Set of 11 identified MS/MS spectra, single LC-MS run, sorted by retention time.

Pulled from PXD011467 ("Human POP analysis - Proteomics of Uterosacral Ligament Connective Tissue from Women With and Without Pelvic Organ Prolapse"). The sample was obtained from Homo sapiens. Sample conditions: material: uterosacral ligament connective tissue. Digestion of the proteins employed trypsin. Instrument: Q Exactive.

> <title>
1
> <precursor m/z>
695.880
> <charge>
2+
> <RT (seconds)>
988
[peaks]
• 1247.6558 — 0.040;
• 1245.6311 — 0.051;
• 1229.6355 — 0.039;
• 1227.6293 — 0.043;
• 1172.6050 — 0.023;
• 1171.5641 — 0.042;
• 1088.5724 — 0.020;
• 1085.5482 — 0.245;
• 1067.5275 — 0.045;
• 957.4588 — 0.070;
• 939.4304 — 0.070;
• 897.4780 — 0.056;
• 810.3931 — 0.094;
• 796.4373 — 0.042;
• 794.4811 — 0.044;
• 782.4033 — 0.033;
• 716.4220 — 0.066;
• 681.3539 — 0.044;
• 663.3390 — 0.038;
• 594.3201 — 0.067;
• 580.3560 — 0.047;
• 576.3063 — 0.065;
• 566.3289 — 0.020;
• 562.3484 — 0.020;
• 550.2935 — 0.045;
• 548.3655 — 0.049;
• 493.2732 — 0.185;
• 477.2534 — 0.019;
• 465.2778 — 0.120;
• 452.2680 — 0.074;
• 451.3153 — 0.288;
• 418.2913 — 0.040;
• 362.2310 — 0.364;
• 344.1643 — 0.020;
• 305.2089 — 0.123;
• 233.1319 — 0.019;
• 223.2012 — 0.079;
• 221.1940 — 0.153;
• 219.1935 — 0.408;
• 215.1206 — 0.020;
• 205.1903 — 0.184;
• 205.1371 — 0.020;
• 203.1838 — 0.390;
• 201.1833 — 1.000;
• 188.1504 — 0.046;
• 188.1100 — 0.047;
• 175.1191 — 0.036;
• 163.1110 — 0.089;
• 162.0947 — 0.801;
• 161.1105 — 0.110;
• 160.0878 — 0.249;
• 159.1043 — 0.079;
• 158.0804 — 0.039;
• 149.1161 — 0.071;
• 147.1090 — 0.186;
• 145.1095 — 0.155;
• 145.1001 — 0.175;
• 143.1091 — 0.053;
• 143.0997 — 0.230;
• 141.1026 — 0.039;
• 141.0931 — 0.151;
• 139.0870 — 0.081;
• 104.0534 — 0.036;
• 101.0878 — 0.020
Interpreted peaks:
* 451.3153 = y1 +K[iTRAQ8plex]
* 580.3560 = y2 +E
* 796.4373 = y4 +SE
* 897.4780 = y5 +T
* 362.2310 = b1 +[iTRAQ8plex]-G
* 493.2732 = b2 +M
* 594.3201 = b3 +T
* 681.3539 = b4 +S
* 810.3931 = b5 +E
* 939.4304 = b6 +E
* 562.3484 = y2-H2O
* 576.3063 = b3-H2O
* 663.3390 = b4-H2O
* 465.2778 = a2
* 566.3289 = a3
* 782.4033 = a5
* 104.0534 = imm M
* 305.2089 = intact tag
Leading candidate: [iTRAQ8plex]-GMTSEEK[iTRAQ8plex] selected as M+1 (high, 99%)

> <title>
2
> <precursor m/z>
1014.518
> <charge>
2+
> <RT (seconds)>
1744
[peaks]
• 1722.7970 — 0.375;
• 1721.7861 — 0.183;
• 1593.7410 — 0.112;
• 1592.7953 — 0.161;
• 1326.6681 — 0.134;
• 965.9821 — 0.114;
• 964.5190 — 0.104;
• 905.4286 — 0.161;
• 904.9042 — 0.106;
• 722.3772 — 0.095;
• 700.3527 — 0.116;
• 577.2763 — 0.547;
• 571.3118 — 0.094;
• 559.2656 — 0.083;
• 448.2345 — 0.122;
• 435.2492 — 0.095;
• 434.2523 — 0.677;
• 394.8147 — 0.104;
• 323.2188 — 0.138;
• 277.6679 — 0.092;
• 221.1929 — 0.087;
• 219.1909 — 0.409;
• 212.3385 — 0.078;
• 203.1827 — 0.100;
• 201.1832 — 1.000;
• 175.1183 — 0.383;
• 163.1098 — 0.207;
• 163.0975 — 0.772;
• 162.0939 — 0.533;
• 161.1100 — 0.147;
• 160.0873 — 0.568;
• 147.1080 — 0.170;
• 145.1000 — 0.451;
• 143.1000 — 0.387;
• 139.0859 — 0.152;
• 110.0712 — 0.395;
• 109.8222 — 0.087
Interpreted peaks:
* 175.1183 = y1 +R
* 448.2345 = y3 +LC[Carbamidomethyl]
* 577.2763 = y4 +E
* 1326.6681 = y8
* 1592.7953 = y10 +HE
* 434.2523 = b1 +[iTRAQ8plex]-E
* 571.3118 = b2 +H
* 700.3527 = b3 +E
* 559.2656 = y4-H2O
* 110.0712 = imm H
Leading candidate: [iTRAQ8plex]-EHEAMK[iTRAQ8plex]DELC[Carbamidomethyl]R selected as M+2 (high, 99%)

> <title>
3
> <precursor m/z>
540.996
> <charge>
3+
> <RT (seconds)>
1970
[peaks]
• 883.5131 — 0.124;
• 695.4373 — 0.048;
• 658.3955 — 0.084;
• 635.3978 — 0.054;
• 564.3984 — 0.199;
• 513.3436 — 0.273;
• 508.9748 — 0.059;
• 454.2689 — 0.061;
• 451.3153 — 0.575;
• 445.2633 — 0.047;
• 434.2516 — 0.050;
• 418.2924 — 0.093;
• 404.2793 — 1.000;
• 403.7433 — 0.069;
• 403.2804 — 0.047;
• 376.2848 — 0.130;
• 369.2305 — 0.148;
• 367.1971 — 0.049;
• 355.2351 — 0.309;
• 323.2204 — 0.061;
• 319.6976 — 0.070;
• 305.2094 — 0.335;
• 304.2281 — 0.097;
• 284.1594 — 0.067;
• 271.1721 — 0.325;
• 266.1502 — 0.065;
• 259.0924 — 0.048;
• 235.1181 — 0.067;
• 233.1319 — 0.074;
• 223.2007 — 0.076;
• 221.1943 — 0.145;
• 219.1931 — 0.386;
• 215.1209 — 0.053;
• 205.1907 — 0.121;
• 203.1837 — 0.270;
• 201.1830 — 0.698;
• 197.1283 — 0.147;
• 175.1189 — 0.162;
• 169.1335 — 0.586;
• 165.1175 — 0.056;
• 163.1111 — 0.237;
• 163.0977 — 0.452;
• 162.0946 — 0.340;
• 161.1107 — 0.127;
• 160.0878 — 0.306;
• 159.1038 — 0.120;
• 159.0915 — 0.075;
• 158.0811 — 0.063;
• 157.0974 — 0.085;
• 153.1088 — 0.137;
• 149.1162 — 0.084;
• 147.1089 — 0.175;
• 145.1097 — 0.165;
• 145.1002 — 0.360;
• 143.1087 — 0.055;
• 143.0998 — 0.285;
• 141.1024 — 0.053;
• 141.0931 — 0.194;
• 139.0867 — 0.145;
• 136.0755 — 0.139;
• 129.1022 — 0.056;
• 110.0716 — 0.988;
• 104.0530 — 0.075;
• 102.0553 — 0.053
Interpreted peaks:
* 451.3153 = y1 +K[iTRAQ8plex]
* 564.3984 = y2 +I
* 695.4373 = y3 +M
* 883.5131 = y5 +ST
* 404.2793 = b1 +[iTRAQ8plex]-V
* 271.1721 = b2²⁺ +H
* 319.6976 = b3²⁺ +P
* 369.2305 = b4²⁺ +V
* 403.7433 = b5-H2O²⁺
* 454.2689 = b6-H2O²⁺
* 376.2848 = a1
* 513.3436 = a2
* 266.1502 = int PVS-H2O
* 284.1594 = int PVS
* 104.0530 = imm M
* 110.0716 = imm H
* 305.2094 = intact tag
Leading candidate: [iTRAQ8plex]-VHPVSTMIK[iTRAQ8plex] selected as M+1 (high, 99%)

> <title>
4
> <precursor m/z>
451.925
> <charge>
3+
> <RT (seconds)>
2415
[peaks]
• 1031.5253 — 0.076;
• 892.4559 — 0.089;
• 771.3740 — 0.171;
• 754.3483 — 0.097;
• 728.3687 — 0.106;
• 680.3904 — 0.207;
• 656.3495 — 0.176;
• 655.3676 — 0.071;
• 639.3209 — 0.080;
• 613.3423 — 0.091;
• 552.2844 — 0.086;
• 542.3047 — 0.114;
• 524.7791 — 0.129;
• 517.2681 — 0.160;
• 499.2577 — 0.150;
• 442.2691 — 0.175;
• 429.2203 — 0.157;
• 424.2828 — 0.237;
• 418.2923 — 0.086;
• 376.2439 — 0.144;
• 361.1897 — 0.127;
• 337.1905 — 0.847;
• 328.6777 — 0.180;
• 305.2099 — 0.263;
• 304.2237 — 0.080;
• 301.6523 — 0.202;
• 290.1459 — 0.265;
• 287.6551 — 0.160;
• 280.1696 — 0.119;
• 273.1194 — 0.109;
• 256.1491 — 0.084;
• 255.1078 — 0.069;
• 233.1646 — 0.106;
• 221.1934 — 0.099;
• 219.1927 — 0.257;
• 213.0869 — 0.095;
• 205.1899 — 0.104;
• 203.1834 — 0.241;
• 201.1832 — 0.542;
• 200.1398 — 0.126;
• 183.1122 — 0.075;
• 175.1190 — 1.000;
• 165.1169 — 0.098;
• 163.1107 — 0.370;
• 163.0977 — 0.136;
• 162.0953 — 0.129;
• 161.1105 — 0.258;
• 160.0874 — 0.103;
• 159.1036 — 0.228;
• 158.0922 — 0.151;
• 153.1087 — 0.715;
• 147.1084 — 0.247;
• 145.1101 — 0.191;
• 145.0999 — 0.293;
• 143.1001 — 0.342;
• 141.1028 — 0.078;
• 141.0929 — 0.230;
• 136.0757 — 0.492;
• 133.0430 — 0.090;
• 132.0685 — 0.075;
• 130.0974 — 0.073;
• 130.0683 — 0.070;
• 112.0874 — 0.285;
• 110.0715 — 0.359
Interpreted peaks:
* 175.1190 = y1 +R
* 290.1459 = y2 +D
* 280.1696 = y4²⁺ +LR
* 337.1905 = y5²⁺ +N
* 680.3904 = b3 +[iTRAQ8plex]-FID
* 158.0922 = y1-NH3
* 273.1194 = y2-NH3
* 429.2203 = y3-NH3
* 542.3047 = y4-NH3
* 655.3676 = y5-H2O
* 656.3495 = y5-NH3
* 328.6777 = y5-NH3²⁺
* 771.3740 = y6-NH3
* 424.2828 = a1
* 112.0874 = imm R-NH3
* 305.2099 = intact tag
Leading candidate: [iTRAQ8plex]-FIDNLRDR selected as M+1 (high, 98%)

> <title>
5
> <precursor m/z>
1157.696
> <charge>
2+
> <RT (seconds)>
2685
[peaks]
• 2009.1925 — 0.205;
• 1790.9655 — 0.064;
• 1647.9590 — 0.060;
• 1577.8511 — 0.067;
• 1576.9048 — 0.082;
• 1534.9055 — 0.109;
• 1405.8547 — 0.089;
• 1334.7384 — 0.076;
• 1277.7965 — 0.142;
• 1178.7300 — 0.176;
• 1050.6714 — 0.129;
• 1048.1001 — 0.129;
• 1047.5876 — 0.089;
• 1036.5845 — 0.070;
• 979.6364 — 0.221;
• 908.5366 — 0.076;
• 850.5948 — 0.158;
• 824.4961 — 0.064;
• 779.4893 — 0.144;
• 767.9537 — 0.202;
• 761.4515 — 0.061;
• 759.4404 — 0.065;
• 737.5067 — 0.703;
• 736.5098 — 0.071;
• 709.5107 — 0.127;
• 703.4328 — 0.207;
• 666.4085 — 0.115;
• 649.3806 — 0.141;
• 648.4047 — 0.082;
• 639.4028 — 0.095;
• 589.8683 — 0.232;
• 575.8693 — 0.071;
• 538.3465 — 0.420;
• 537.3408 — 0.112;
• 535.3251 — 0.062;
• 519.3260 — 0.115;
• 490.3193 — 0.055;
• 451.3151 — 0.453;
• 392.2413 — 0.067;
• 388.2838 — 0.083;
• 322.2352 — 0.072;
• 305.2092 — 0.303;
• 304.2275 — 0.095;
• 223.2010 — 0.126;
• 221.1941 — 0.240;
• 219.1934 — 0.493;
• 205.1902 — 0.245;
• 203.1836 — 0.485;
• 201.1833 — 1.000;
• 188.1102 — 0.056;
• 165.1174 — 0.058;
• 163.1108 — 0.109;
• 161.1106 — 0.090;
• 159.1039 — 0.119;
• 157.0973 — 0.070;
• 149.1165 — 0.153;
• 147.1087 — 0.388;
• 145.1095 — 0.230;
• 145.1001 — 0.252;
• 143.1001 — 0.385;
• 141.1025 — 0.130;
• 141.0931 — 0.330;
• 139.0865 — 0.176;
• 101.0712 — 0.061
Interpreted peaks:
* 451.3151 = y1 +K[iTRAQ8plex]
* 538.3465 = y2 +S
* 666.4085 = y3 +Q
* 779.4893 = y4 +L
* 908.5366 = y5 +E
* 1036.5845 = y6 +Q
* 1334.7384 = y9 +AQV
* 737.5067 = b1 +[iTRAQ8plex]-K[iTRAQ8plex]
* 850.5948 = b2 +L
* 979.6364 = b3 +E
* 1050.6714 = b4 +A
* 1178.7300 = b5 +Q
* 1277.7965 = b6 +V
* 639.4028 = b6²⁺
* 1405.8547 = b7 +Q
* 703.4328 = b7²⁺
* 1534.9055 = b8 +E
* 767.9537 = b8²⁺
* 824.4961 = b9²⁺ +L
* 648.4047 = y3-H2O
* 649.3806 = y3-NH3
* 759.4404 = b8-NH3²⁺
* 709.5107 = a1
* 101.0712 = imm Q
* 305.2092 = intact tag
Leading candidate: [iTRAQ8plex]-K[iTRAQ8plex]LEAQVQELQSK[iTRAQ8plex] selected as M+1 (high, 99%)

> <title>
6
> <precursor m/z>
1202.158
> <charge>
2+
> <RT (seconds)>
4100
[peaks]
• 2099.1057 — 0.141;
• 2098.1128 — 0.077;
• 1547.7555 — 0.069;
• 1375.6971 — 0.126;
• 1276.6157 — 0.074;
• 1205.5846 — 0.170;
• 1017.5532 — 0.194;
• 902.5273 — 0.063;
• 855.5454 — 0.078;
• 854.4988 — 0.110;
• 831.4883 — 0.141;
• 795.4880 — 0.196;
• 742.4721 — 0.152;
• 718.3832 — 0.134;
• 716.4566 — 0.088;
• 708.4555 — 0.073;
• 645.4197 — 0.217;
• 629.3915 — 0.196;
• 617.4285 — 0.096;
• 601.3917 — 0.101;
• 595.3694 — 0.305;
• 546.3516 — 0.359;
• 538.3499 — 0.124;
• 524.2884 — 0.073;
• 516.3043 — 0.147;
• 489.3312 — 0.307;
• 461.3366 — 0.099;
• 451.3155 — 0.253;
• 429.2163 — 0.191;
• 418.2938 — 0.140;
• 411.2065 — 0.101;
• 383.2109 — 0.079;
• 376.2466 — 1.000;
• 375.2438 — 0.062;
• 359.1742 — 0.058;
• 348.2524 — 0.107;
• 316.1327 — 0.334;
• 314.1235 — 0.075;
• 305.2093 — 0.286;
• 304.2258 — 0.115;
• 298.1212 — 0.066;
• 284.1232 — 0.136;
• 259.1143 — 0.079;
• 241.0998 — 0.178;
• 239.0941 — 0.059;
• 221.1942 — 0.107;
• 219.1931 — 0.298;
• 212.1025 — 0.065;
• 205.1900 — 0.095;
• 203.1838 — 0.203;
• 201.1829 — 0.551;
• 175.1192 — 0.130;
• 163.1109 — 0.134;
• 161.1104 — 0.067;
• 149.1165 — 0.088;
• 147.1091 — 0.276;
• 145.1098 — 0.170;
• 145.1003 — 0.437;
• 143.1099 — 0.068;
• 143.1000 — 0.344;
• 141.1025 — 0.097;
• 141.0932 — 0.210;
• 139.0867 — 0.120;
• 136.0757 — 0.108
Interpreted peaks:
* 175.1192 = y1 +R
* 718.3832 = y7
* 1205.5846 = y11
* 1276.6157 = y12 +A
* 1375.6971 = y13 +V
* 1547.7555 = y15 +GD
* 516.3043 = b3 +[iTRAQ8plex]-PGG
* 629.3915 = b4 +L
* 742.4721 = b5 +L
* 855.5454 = b6 +L
* 601.3917 = a4
* 305.2093 = intact tag
Leading candidate: [iTRAQ8plex]-PGGLLLGDVAPNFEANTTVGR selected as M+1 (fairly high, 90%)

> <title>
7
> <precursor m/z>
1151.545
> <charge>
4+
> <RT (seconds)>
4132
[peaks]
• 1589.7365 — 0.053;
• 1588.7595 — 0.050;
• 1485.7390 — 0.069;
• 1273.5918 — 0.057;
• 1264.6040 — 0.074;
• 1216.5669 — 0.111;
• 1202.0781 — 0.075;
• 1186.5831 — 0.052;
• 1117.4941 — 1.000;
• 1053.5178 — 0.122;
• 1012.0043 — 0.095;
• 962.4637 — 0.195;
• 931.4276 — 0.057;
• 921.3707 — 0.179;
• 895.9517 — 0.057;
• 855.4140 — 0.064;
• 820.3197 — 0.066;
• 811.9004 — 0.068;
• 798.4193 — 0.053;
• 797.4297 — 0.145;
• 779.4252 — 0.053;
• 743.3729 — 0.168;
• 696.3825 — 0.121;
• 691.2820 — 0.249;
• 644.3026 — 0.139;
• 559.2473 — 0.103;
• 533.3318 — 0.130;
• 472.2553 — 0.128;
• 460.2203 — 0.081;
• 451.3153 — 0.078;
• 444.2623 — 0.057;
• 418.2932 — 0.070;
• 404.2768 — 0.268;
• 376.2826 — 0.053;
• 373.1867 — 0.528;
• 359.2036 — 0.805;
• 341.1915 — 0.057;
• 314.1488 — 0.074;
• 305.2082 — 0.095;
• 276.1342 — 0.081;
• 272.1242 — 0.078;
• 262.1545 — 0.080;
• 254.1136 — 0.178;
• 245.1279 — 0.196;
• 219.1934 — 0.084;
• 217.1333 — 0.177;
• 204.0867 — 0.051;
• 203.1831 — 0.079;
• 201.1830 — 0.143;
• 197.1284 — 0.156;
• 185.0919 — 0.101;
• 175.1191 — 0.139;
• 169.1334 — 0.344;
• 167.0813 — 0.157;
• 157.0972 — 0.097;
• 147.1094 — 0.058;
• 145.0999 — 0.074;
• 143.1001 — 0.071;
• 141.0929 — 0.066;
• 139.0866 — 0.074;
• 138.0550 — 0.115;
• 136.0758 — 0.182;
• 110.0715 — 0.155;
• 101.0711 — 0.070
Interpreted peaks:
* 175.1191 = y1 +R
* 262.1545 = y2 +S
* 359.2036 = y3 +P
* 691.2820 = y6 +GC[Carbamidomethyl]D
* 820.3197 = y7 +E
* 921.3707 = y8 +T
* 1117.4941 = y10 +PV
* 559.2473 = y10²⁺
* 1216.5669 = y11 +V
* 1588.7595 = y14 +PFQ
* 404.2768 = b1 +[iTRAQ8plex]-V
* 533.3318 = b2 +E
* 696.3825 = b3 +Y
* 797.4297 = b4 +T
* 1186.5831 = b7 +PYE
* 1485.7390 = b10 +EGL
* 811.9004 = b11²⁺ +H
* 855.4140 = b12²⁺ +S
* 962.4637 = b14²⁺ +VD
* 1012.0043 = b15²⁺ +V
* 1273.5918 = b20²⁺
* 245.1279 = y2-NH3
* 341.1915 = y3-H2O
* 779.4252 = b4-H2O
* 895.9517 = b13-H2O²⁺
* 1053.5178 = b16-H2O²⁺
* 1264.6040 = b20-H2O²⁺
* 376.2826 = a1
* 157.0972 = int SP-CO
* 167.0813 = int SP-H2O
* 169.1334 = int PV-CO
* 185.0919 = int SP
* 197.1284 = int PV
* 254.1136 = int PSS-H2O
* 272.1242 = int PSS
* 276.1342 = int FQ
* 373.1867 = int PFQ
* 460.2203 = int SPFQ
* 472.2553 = int PFQV
* 644.3026 = int PSSPFQ
* 101.0711 = imm Q
* 110.0715 = imm H
* 136.0758 = imm Y
Leading candidate: [iTRAQ8plex]-VEYTPYEEGLHSVDVTYDGSPVPSSPFQVPVTEGC[Carbamidomethyl]DPSR selected as M+2 (fairly high, 95%)

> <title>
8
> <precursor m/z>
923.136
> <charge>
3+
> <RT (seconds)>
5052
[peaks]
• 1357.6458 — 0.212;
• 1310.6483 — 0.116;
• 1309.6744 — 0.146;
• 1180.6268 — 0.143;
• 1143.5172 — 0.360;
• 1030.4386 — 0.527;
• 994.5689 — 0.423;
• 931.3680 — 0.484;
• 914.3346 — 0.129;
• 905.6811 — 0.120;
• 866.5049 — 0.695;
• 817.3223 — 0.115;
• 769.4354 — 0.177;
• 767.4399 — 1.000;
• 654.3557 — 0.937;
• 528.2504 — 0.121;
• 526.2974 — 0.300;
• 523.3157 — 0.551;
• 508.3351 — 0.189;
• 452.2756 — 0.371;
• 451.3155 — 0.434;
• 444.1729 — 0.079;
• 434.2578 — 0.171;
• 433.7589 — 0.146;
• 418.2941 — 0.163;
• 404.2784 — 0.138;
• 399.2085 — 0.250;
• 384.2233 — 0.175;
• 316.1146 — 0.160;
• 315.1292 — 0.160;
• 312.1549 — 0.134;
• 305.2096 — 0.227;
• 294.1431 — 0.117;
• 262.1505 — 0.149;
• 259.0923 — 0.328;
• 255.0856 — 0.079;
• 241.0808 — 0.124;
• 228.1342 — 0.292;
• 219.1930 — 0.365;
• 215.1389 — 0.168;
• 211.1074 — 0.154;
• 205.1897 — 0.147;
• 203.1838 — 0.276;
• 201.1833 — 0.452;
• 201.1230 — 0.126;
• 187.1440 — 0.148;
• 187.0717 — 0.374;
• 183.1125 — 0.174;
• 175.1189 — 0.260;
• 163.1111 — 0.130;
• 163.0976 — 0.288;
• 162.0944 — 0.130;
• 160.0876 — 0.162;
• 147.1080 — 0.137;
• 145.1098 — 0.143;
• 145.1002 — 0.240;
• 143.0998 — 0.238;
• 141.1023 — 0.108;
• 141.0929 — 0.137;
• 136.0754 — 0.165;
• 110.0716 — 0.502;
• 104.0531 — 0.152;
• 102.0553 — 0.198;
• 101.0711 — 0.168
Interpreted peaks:
* 175.1189 = y1 +R
* 262.1505 = y2 +S
* 399.2085 = y3 +H
* 528.2504 = y4 +E
* 817.3223 = y6 +C[Carbamidomethyl]E
* 931.3680 = y7 +N
* 1030.4386 = y8 +V
* 1143.5172 = y9 +L
* 1357.6458 = y11 +TL
* 452.2756 = b1 +[iTRAQ8plex]-F
* 523.3157 = b2 +A
* 654.3557 = b3 +M
* 767.4399 = b4 +I
* 866.5049 = b5 +V
* 994.5689 = b6 +Q
* 1180.6268 = b8 +GE
* 1309.6744 = b9 +E
* 914.3346 = y7-NH3
* 183.1125 = int VT-H2O
* 187.0717 = int GE
* 187.1440 = int TL-CO
* 201.1230 = int VT
* 215.1389 = int TL
* 228.1342 = int VQ
* 241.0808 = int EE-H2O
* 259.0923 = int EE
* 315.1292 = int QGE
* 316.1146 = int GEE
* 444.1729 = int QGEE
* 101.0711 = imm Q
* 102.0553 = imm E
* 104.0531 = imm M
* 110.0716 = imm H
* 305.2096 = intact tag
Leading candidate: [iTRAQ8plex]-FAMIVQGEEVTLLVNC[Carbamidomethyl]EEHSR selected as M+2 (high, 99%)

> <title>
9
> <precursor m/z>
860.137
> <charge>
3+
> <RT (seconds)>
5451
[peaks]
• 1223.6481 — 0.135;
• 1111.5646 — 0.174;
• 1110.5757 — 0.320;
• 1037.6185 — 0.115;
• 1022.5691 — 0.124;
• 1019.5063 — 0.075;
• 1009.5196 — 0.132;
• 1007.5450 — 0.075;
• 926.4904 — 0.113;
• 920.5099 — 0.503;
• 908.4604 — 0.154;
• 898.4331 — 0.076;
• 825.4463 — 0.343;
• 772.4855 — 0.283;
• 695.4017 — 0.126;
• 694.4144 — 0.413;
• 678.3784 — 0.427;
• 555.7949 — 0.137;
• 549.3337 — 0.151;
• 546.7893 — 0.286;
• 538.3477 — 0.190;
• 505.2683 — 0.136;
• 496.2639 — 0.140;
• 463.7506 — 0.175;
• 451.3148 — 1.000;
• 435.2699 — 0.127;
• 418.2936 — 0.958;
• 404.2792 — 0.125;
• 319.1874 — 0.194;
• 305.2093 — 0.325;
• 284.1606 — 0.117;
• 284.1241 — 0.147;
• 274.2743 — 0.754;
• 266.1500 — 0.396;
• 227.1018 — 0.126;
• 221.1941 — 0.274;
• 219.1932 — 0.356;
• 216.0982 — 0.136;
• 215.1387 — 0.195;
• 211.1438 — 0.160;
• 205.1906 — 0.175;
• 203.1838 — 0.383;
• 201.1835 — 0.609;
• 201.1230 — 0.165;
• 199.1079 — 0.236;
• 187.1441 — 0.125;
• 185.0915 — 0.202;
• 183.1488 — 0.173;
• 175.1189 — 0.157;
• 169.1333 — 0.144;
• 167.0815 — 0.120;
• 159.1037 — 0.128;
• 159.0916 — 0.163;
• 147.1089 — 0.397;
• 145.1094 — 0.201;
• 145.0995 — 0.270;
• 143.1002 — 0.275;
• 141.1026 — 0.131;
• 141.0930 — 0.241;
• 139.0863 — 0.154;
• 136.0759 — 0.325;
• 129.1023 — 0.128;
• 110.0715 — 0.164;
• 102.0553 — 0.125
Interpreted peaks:
* 451.3148 = y1 +K[iTRAQ8plex]
* 694.4144 = y3 +GW
* 920.5099 = y5 +PE
* 1007.5450 = y6 +S
* 418.2936 = b1 +[iTRAQ8plex]-I
* 549.3337 = b2 +M
* 678.3784 = b3 +E
* 825.4463 = b4 +F
* 926.4904 = b5 +T
* 1009.5196 = b6-H2O
* 1110.5757 = b7-H2O
* 1223.6481 = b8-H2O
* 284.1241 = int PEG
* 102.0553 = imm E
* 159.0916 = imm W
* 305.2093 = intact tag
Leading candidate: [iTRAQ8plex]-IMEFTTTLLNTSPEGWK[iTRAQ8plex] selected as M+2 (high, 98%)

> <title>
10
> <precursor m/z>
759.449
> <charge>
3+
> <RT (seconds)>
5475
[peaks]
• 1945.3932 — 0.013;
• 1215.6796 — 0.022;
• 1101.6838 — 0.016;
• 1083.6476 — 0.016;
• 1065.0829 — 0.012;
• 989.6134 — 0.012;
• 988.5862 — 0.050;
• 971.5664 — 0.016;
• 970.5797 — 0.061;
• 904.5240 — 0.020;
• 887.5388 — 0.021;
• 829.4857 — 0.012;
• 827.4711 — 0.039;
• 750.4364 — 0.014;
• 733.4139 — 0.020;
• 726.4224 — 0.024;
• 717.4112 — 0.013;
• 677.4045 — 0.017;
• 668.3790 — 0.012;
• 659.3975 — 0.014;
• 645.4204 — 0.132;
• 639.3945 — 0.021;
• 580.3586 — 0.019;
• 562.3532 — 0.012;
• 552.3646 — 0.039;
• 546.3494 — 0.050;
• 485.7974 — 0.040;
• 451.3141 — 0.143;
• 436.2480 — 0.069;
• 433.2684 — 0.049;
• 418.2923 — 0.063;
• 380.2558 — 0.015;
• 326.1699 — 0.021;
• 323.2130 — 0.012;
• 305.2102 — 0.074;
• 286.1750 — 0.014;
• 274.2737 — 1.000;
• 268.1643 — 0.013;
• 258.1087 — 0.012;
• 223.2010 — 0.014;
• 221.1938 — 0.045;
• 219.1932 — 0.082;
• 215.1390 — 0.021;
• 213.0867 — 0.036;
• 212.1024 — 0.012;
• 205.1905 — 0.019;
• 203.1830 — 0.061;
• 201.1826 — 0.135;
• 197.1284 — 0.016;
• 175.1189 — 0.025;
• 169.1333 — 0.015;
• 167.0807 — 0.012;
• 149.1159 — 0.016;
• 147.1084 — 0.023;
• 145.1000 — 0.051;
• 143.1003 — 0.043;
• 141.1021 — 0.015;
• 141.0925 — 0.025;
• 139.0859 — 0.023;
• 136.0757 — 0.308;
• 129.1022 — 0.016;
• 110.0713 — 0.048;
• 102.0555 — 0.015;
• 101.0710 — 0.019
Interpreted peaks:
* 451.3141 = y1 +K[iTRAQ8plex]
* 552.3646 = y2 +T
* 639.3945 = y3 +S
* 726.4224 = y4 +S
* 827.4711 = y5 +T
* 433.2684 = b1 +[iTRAQ8plex]-Q
* 546.3494 = b2 +L
* 645.4204 = b3 +V
* 887.5388 = b5 +LE
* 988.5862 = b6 +T
* 1101.6838 = b7 +L
* 970.5797 = b6-H2O
* 971.5664 = b6-NH3
* 1083.6476 = b7-H2O
* 268.1643 = int ALT-H2O
* 286.1750 = int ALT
* 101.0710 = imm Q
* 102.0555 = imm E
* 136.0757 = imm Y
* 305.2102 = intact tag
Leading candidate: [iTRAQ8plex]-QLVLETLYALTSSTK[iTRAQ8plex] selected as M+1 (high, 99%)

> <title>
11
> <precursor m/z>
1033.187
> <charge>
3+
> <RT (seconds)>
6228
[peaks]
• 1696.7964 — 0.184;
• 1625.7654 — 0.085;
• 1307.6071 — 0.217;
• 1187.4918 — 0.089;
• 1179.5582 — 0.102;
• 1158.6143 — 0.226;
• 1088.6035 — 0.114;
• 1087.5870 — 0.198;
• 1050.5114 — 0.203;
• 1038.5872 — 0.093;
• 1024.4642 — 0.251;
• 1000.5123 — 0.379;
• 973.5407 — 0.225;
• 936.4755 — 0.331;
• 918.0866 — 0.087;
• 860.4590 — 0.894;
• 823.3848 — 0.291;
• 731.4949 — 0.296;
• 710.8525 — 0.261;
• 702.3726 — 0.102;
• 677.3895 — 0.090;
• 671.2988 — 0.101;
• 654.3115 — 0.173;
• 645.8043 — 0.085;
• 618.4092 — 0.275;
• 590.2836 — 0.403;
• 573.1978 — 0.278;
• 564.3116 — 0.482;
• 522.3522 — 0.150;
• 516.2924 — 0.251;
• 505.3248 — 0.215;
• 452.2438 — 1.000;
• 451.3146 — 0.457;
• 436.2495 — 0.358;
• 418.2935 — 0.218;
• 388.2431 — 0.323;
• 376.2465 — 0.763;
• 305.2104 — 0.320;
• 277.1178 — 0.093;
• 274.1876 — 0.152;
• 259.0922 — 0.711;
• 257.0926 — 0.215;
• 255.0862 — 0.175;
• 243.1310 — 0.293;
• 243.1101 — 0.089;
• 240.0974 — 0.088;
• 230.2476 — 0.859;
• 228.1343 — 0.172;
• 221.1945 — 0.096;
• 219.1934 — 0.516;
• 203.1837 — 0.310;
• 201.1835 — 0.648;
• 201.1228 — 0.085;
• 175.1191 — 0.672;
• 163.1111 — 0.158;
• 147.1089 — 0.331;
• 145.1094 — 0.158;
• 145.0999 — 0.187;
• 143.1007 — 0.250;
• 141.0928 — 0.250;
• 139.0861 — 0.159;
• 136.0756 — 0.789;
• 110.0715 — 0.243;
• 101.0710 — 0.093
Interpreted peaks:
* 175.1191 = y1 +R
* 274.1876 = y2 +V
* 516.2924 = y4 +QN
* 860.4590 = y8
* 973.5407 = y9 +I
* 1087.5870 = y10 +N
* 1158.6143 = y11 +A
* 436.2495 = b1 +[iTRAQ8plex]-M
* 823.3848 = b5
* 936.4755 = b6 +L
* 1050.5114 = b7 +N
* 1179.5582 = b8 +E
* 1307.6071 = b9 +Q
* 101.0710 = imm Q
* 305.2104 = intact tag
Leading candidate: [iTRAQ8plex]-MGSENLNEQLEEFLANIGTSVQNVR selected as M+1 (high, 99%)